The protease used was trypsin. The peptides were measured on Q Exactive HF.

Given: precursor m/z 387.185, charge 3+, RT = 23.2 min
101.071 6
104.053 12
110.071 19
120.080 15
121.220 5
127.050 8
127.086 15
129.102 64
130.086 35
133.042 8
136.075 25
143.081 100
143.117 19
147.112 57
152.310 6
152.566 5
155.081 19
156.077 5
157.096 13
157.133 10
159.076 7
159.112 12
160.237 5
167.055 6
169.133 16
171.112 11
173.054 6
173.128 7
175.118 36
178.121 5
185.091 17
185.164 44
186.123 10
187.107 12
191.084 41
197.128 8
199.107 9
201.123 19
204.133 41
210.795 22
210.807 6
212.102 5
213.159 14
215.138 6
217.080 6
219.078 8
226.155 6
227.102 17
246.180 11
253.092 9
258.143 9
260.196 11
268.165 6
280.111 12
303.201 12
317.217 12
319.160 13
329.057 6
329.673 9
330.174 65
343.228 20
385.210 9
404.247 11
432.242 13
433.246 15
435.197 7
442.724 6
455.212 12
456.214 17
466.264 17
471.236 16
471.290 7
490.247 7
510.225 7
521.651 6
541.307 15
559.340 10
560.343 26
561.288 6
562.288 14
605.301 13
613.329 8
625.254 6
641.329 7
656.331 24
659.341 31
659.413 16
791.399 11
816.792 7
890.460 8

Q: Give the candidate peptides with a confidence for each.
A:
1. SMGDIDHSLGK - 0.99

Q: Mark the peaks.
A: [(104.053, "Imm-M"), (110.071, "Imm-H"), (129.102, "y(1)-H2O"), (130.086, "y(1)-NH3"), (147.112, "y(1)"), (159.112, "y(3) 2+"), (186.123, "y(2)-H2O"), (187.107, "y(2)-NH3"), (191.084, "a(2)"), (204.133, "y(2)"), (219.078, "b(2)"), (258.143, "int. SLG"), (317.217, "y(3)"), (385.210, "y(7) 2+"), (404.247, "y(4)"), (442.724, "y(8) 2+"), (471.236, "y(9) 2+"), (541.307, "y(5)"), (656.331, "y(6)")]

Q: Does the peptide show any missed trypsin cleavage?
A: No, none.